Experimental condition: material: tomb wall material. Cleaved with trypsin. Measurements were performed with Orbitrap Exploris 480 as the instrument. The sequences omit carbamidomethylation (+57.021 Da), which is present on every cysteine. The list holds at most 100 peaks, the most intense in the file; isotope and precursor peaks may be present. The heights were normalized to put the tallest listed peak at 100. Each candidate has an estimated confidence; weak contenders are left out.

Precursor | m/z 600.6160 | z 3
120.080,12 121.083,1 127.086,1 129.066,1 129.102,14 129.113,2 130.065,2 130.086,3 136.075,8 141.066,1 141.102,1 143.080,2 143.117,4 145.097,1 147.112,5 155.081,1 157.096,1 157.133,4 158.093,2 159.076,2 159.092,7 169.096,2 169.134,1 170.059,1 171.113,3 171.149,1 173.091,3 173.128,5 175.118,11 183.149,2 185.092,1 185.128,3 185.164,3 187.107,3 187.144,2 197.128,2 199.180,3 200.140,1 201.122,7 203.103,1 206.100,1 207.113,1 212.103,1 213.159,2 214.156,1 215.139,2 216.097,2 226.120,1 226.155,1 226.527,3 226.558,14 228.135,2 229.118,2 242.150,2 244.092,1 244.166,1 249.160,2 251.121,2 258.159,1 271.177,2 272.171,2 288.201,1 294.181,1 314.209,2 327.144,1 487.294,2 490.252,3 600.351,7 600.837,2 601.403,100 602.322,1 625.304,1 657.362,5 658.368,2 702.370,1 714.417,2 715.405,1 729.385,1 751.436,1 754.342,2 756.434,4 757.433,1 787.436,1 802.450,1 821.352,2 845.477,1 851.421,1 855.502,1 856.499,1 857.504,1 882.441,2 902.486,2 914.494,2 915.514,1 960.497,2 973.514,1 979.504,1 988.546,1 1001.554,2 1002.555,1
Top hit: KDWFEDPKEMEAFK
Conf.: 0.90
Modified residues: none; Theoretical neutral mass: 1798.8236 Da; Bonds covered: 6 of 13; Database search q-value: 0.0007; Order not fixed by the main ion series: K1-D6, M10-A12
Fragment annotation:
immonium F 120.080
immonium F M+1 121.083
y1-H2O+ 129.102
y1-NH3+ 130.086
y1+ 147.112
immonium W 159.092
b2-H2O+ 226.120
y2+ 294.181
y8++ 490.252
y5+ 625.304
y6+ 754.342
b6+ 821.352
y7+ 882.441
y8+ 979.504